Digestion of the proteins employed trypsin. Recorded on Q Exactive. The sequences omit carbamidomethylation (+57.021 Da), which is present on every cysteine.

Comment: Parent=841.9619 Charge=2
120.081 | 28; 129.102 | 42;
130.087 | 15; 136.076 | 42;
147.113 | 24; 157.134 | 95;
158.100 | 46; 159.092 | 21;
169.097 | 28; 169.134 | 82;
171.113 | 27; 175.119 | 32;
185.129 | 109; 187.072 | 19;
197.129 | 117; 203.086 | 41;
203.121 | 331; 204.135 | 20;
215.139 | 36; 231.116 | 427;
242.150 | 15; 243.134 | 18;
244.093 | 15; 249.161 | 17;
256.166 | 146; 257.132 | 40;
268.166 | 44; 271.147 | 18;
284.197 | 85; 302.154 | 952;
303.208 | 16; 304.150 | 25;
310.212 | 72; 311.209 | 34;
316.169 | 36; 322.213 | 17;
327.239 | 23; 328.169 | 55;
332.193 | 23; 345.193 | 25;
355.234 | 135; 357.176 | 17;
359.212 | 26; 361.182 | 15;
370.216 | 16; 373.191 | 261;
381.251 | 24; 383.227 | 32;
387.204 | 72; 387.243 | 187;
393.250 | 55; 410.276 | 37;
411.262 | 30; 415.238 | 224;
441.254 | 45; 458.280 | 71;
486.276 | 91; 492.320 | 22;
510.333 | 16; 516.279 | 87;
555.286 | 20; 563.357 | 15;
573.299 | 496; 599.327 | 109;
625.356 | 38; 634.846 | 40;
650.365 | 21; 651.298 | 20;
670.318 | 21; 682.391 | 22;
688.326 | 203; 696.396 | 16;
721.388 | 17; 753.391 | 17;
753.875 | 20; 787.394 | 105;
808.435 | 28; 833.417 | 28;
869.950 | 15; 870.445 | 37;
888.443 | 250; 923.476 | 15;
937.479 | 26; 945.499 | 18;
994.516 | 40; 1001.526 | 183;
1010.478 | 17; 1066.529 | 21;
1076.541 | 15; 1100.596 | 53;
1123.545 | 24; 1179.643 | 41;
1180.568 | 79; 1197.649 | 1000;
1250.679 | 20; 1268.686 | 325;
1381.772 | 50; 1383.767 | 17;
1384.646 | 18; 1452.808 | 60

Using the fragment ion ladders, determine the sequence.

The neutral mass of the precursor (m/z 841.9619, 2+) is 1681.909 Da.

y ladder (C-terminus first), start = water + proton (19.018):
y1 147.113: +128.095 = K
y2 204.135: +57.022 = G
y 332.193: +128.058 = a gap (could be Q, or A + G, in either order)
y 516.279: +184.086 = a gap (could be P + S, in either order)
y 573.299: +57.020 = G
y 688.326: +115.027 = D
y 787.394: +99.068 = V
y 888.443: +101.049 = T
y 1001.526: +113.083 = L/I
y 1100.596: +99.070 = V
y 1197.649: +97.053 = P
y 1268.686: +71.037 = A
y 1381.772: +113.086 = L/I
y 1452.808: +71.036 = A
Step from the final y ion to the whole peptide (MH+): 230.11 = a gap (could be E + T, or M + V, in either order)

Reading from the N-terminal end, the b series starts at a proton (1.007):
b2 231.116: +230.109 = a gap (could be E + T, or M + V, in either order)
b3 302.154: +71.038 = A
b4 415.238: +113.084 = L/I
b5 486.276: +71.038 = A
b7 682.391: +196.115 = a gap (could be P + V, in either order)

These singly charged ions give only part of the sequence: <gap 230.109>ALAPVLTVDG<gap 184.086><gap 128.058>GK. Leu and Ile weigh the same, so both are written L.

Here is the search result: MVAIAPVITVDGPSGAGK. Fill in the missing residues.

230.109: MV, 230.109 by calculation
184.086: PS, 184.085 by calculation
128.058: GA, 128.059 by calculation
The whole peptide comes to 1681.907 Da, against 1681.909 measured.

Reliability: almost certain, 99%
Fragment annotation: 1197.649: y13, 302.154: b3, 573.299: y7, 231.116: b2, 203.121: a2, 1268.686: y14, 888.443: y10, 415.238: b4, 688.326: y8, 387.243: a4, 1001.526: y11, 256.166: internal AIA, 355.234: internal VAIA, 197.129: internal PV, 599.327: y13++, 185.129: internal AI, 787.394: y9, 157.134: internal AI-CO, 486.276: b5, 516.279: y6, 284.197: internal VAI, 169.134: internal PV-CO, 310.212: internal PVI, 458.280: a5, 1452.808: y16, 1100.596: y12, 1381.772: y15, 268.166: internal APV, 129.102: y1-H2O, 1179.643: y13-H2O, 634.846: y14++, 625.356: internal PVITVD, 215.139: internal IT, 411.262: internal PVIT, 169.097: internal AP, 171.113: internal VA, 381.251: internal IAPV, 147.113: y1, 332.193: y4, 682.391: b7, 670.318: y8-H2O, 555.286: y7-H2O, 1250.679: y14-H2O, 204.135: y2, 510.333: internal PVITV, 130.087: y1-NH3